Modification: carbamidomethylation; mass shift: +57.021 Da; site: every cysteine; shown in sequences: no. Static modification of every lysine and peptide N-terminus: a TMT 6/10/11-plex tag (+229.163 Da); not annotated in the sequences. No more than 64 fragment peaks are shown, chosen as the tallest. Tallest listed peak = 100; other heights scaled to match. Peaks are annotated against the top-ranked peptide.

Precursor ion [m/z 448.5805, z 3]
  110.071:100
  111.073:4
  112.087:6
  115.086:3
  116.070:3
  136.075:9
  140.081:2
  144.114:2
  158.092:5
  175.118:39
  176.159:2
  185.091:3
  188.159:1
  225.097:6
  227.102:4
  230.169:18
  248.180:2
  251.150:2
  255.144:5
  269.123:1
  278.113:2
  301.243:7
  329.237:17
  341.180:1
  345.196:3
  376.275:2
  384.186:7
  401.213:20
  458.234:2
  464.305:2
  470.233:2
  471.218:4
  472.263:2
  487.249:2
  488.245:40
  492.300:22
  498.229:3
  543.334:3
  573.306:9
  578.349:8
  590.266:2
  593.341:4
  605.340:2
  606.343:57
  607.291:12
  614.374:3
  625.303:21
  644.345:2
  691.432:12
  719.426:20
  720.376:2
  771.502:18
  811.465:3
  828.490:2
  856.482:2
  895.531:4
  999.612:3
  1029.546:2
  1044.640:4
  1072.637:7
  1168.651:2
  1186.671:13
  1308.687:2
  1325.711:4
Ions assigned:
- y1, 175.118
- y3, 401.213
- y4, 488.245
- y5, 625.303
- b1, 329.237
- b2, 492.300
- b3, 606.343
- b4, 719.426
- b5, 856.482
- b6 2+, 472.263
- y1-NH3, 158.092
- y3-NH3, 384.186
- y4-H2O, 470.233
- y4-NH3, 471.218
- y5-H2O, 607.291
- y6-H2O, 720.376
- a1, 301.243
- a2, 464.305
- a3, 578.349
- a4, 691.432
- a5, 828.490
- int SP, 185.091
- int HS, 225.097
- int PE, 227.102
- int LH, 251.150
- int YN, 278.113
- Imm-H, 110.071
- Imm-R-NH3, 112.087
- Imm-Y, 136.075
- cleaved tag, 230.169
- Imm-H M+1, 111.073
Putative IDs:
- VYNLHSPER | 99%
Mods: only the fixed ones
Elemental formula: C57[13C]4H95N16[15N]O17
Theoretical neutral mass: 1342.7196 Da
Precursor mass error: +0.0 ppm
Matched intensity: 79%
Bonds covered: 7 of 8
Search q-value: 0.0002
Precursor neutral mass: 1342.720 Da
Order not fixed by the main ion series: P7-E8

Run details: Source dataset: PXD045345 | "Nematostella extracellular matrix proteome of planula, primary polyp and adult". Sample from Nematostella vectensis. Recorded for this sample: material: decellularized mesoglea (extracellular matrix). For digestion, trypsin was used. Spectra were acquired on Q Exactive.